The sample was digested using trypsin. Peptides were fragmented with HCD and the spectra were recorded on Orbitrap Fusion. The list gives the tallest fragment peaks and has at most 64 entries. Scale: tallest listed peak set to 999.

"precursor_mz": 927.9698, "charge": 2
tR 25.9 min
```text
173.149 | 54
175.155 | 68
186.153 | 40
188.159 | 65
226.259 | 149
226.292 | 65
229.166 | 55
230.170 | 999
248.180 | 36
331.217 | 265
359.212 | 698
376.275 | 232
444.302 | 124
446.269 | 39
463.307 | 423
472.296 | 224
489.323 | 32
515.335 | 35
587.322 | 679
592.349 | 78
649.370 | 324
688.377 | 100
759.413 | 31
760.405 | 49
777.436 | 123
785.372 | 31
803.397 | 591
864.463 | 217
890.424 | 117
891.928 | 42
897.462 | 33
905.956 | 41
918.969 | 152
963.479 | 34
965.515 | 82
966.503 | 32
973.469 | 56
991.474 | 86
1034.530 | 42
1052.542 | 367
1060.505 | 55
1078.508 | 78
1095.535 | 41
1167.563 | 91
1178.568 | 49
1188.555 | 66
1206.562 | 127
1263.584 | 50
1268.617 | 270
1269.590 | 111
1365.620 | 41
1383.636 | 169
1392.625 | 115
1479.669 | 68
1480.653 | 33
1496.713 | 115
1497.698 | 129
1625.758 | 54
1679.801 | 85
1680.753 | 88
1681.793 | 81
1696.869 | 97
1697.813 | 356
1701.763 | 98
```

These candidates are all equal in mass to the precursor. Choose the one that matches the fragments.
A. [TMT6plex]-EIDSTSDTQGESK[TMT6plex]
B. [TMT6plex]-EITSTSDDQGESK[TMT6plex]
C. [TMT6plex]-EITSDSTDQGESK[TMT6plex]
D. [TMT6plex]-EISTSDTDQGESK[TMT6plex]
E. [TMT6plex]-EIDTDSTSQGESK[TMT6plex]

Choice E ([TMT6plex]-EIDTDSTSQGESK[TMT6plex]). b and y ion matches: 16 for A, 15 for B, 15 for C, 15 for D and 24 for E.

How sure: 99%
Annotation:
mz,ion
230.170,cleaved tag
331.217,a1
359.212,b1
376.275,y1
444.302,a2
463.307,y2
472.296,b2
587.322,b3
592.349,y3
649.370,y4
688.377,b4
759.413,y5-H2O
760.405,y5-NH3
777.436,y5
803.397,b5
864.463,y6
890.424,b6
918.969,precursor-H2O++
963.479,a7
965.515,y7
973.469,b7-H2O
991.474,b7
1034.530,y8-H2O
1052.542,y8
1060.505,b8-H2O
1078.508,b8
1167.563,y9
1178.568,a9
1188.555,b9-H2O
1206.562,b9
1263.584,b10
1268.617,y10
1365.620,y11-H2O
1383.636,y11
1392.625,b11
1479.669,b12
1496.713,y12